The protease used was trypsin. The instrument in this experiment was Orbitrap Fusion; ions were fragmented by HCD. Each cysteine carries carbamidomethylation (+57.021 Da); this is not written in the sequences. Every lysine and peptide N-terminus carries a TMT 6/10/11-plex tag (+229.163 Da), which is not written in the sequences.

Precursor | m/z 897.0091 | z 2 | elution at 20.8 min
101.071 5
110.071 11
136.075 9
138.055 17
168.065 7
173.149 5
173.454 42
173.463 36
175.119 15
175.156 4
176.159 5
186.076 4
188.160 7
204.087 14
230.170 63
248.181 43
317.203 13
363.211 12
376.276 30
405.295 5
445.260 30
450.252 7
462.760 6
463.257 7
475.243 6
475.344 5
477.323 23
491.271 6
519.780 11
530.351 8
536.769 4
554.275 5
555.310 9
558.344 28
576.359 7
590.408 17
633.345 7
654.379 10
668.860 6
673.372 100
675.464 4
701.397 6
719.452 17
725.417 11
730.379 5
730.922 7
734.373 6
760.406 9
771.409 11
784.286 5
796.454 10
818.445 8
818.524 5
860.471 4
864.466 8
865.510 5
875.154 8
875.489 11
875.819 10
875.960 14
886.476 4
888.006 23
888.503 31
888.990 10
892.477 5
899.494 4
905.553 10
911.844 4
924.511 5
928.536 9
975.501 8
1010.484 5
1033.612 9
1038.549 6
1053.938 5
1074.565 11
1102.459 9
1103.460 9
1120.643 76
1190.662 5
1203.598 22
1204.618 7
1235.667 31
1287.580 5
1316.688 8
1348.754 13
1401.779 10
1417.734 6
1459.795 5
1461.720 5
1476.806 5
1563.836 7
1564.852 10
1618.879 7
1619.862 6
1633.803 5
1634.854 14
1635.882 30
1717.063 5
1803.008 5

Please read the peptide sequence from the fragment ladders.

Neutral precursor mass: 1792.004 Da, from m/z 897.0091 at charge 2+.

y ladder, starting at 19.018 for water plus a proton, read from the C-terminus:
y1 376.276: +357.258 = K(+229.16)
y2 477.323: +101.047 = T
y3 590.408: +113.085 = L/I
y4 719.452: +129.044 = E
y5 818.524: +99.072 = V
y6 905.553: +87.029 = S
y7 1033.612: +128.059 = Q
y8 1120.643: +87.031 = S
y9 1235.667: +115.024 = possibly D
y10 1348.754: +113.087 = L/I
y11 1476.806: +128.052 = Q
From the end of the y ladder to the whole peptide (MH+): 316.20 = S with the terminal +229.16

b-ion ladder, read starting at the N-terminus, from a single proton (1.007):
b1 317.203: +316.196 = S with the terminal +229.16
b2 445.260: +128.057 = Q
b3 558.344: +113.084 = L/I
b4 673.372: +115.028 = possibly D
b5 760.406: +87.034 = S
b7 975.501: +215.095 = a mass that would fit N + T, or Q + S
b8 1074.565: +99.064 = V
b9 1203.598: +129.033 = E
b10 1316.688: +113.090 = L/I
b11 1417.734: +101.046 = T
Step from the last b ion to MH+ less water: 357.27 = K(+229.16)

Reading, N- to C-terminus: SQL<gap 115.028>SQSVELTK (unresolved stretches are given as masses). L = Leu or Ile.

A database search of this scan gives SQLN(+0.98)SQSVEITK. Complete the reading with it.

N(+0.98) accounts for the 115.028 gap (calc. 115.027).
Peptide mass: 1791.998 Da (calculated).

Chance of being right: 99%
Marked peaks:
101.071	imm(Q)
230.170	intact tag
317.203	b1
376.276	y1
445.260	b2
477.323	y2
530.351	a3
558.344	b3
590.408	y3
673.372	b4
719.452	y4
760.406	b5
818.524	y5
888.006	parent-H2O++
888.503	parent-NH3++
905.553	y6
975.501	b7
1033.612	y7
1074.565	b8
1120.643	y8
1203.598	b9
1235.667	y9
1316.688	b10
1348.754	y10
1417.734	b11
1459.795	y11-NH3
1476.806	y11